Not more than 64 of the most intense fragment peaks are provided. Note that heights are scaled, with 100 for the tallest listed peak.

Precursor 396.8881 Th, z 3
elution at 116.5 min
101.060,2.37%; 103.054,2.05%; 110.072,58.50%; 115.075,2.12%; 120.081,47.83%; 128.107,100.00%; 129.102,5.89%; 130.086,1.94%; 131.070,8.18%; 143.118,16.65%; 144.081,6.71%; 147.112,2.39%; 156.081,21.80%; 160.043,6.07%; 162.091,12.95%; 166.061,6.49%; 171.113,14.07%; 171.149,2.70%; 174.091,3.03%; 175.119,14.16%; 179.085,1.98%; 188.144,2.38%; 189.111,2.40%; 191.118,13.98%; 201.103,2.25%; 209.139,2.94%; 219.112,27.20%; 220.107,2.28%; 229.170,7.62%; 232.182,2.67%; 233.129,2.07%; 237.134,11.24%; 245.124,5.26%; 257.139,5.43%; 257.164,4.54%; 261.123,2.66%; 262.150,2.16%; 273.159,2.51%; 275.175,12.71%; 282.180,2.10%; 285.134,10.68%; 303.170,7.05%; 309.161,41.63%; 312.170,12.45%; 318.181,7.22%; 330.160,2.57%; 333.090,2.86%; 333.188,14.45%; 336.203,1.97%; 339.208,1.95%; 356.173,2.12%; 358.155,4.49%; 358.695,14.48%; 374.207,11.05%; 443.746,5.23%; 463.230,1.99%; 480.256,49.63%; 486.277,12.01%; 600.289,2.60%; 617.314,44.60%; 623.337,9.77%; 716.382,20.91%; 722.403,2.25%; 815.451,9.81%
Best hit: (+42.01)-LFAVVHFASR
Confidence in the match: secure, 99%
Modifications: acetylation on the N-terminus | Precursor error: -2.2 ppm | Explained intensity: 77% | Protein's organism: Homo sapiens | Measured neutral mass: 1187.642 Da | Stretches of unproven order: L1-F2
Ions assigned: 110.07 -> immonium H, 120.08 -> immonium F, 128.11 -> a(1), 143.12 -> AV-28 internal, 171.11 -> AV internal, 175.12 -> y(1), 191.12 -> FA-28 internal, 209.14 -> VH-28 internal, 219.11 -> FA internal, 237.13 -> VH internal, 245.12 -> y(2)-17, 257.14 -> HF-28 internal, 262.15 -> y(2), 275.18 -> a(2), 285.13 -> HF internal, 303.17 -> b(2), 309.16 -> y(5)(2+), 318.18 -> FAV internal, 333.19 -> y(3), 336.20 -> VVH internal, 356.17 -> HFA internal, 358.70 -> y(6)(2+), 374.21 -> b(3), 443.75 -> y(8)(2+), 463.23 -> y(4)-17, 480.26 -> y(4), 600.29 -> y(5)-17, 617.31 -> y(5), 716.38 -> y(6), 815.45 -> y(7)

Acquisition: Sample source (organism): Homo sapiens. The study follows nerve growth factor (NGF)-induced TrkA signaling over time in human neuroblastoma SH-SY5Y cells with tetracycline-inducible TrkA expression. Triple SILAC-labelled cells were stimulated with NGF for different times and analysed at the phosphoproteome, interactome and proteome level, in biological replicates. Each run mixes three time points, one per SILAC label. Sample details: strain: SH-SY5Y; material: cells; genotype: tetracycline-inducible TrkA expression, induced; treatment: NGF, unstimulated control (SILAC mix); method: Q Exactive, triple SILAC labelling; extract: whole proteome, fractionated; silac time points: 0, 24, 48 h; fraction: F10. The proteins were cleaved with trypsin. Dissociation method: HCD.